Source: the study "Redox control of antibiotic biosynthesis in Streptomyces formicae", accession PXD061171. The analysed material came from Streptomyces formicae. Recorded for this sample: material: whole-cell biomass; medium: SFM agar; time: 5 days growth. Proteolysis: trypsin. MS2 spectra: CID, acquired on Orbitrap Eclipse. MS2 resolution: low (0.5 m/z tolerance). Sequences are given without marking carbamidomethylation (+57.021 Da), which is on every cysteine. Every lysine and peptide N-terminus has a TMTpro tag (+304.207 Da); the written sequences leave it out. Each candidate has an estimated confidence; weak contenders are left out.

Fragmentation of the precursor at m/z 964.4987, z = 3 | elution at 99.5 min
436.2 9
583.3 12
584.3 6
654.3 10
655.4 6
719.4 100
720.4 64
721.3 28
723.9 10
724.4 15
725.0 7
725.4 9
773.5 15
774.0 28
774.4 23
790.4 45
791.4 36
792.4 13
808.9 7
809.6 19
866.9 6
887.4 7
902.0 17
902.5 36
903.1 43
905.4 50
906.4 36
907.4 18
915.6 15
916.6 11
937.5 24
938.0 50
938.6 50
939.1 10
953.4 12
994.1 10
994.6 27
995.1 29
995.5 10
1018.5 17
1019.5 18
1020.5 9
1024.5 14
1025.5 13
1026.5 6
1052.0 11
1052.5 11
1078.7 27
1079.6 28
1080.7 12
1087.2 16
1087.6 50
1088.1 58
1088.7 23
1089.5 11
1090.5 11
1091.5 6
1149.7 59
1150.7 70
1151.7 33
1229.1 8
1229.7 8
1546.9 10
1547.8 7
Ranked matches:
  LLIGDVYAPEAVADAALDAPDATCR (high)
Modifications: only the fixed ones
Precursor error: +1.2 ppm
Intensity explained: 34%
Cleavages seen: 12 of 24
Protein match: Beta-ketoacyl synthase N-terminal domain-containing protein (KY5_4559c, A0A291QDK1)
Protein positions: 162-186
Taxon: Streptomyces formicae
Residues the ladder does not order: L1-V6, P9-V12, P20-A22, T23-R25
Ions assigned:
- 436.2: y3
- 719.4: y6
- 773.5: b12++
- 790.4: y7
- 808.9: b13++
- 866.9: b14++
- 887.4: y8-H2O
- 902.0: b15++
- 905.4: y8
- 906.4: y8 iso1
- 915.6: b6
- 937.5: b16++
- 994.6: b17++
- 1018.5: y9
- 1052.0: b18++
- 1078.7: b7
- 1087.2: b19++ or y21-H2O++
- 1089.5: y10
- 1149.7: b8